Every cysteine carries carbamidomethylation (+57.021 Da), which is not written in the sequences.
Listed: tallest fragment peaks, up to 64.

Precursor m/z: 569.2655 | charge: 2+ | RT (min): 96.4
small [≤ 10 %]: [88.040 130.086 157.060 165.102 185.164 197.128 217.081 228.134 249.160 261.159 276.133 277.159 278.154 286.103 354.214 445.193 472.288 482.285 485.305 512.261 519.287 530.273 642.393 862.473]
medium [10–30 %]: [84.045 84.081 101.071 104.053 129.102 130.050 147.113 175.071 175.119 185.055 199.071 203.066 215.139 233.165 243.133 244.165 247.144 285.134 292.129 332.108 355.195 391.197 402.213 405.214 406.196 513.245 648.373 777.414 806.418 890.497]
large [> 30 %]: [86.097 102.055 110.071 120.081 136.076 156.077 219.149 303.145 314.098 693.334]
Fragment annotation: 84.045 (imm(E-H2O)), 86.097 (imm(L/I)), 88.040 (a1), 101.071 (imm(Q)), 102.055 (imm(E)), 110.071 (imm(H)), 120.081 (imm(F)), 136.076 (imm(Y)), 156.077 (y1), 175.071 (a2), 185.055 (b2-H2O), 199.071 (internal SE-H2O), 203.066 (b2), 215.139 (internal EL-CO), 217.081 (internal SE), 219.149 (internal VF-CO), 228.134 (internal QV), 243.133 (internal EL), 247.144 (internal VF), 285.134 (y2-H2O), 292.129 (internal YQ), 303.145 (y2), 314.098 (b3-H2O), 332.108 (b3), 391.197 (internal YQV), 402.213 (y3), 405.214 (internal LYQ), 406.196 (internal ELY), 445.193 (b4), 512.261 (y4-H2O), 513.245 (y4-NH3), 530.273 (y4), 693.334 (y5), 806.418 (y6)
Best candidate: DSELYQVFH
Confidence: confident, 99%
Calculated monoisotopic mass: 1136.5138 Da; Error: +2.3 ppm; Cleavages seen: 7 of 8; Source protein: Dihydropyrimidinase-related protein 5 (Dpysl5, Q9EQF6); Location: 171-179; Measured neutral mass: 1136.516 Da; Order not fixed by the main ion series: D1-S2

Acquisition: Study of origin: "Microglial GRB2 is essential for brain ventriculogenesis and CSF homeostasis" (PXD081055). Species of origin: Mus musculus. The sample: material: whole brain; genotype: wild type (Grb2 fl/fl control). Protease used: trypsin. Spectra from Q Exactive Plus, fragmentation method HCD.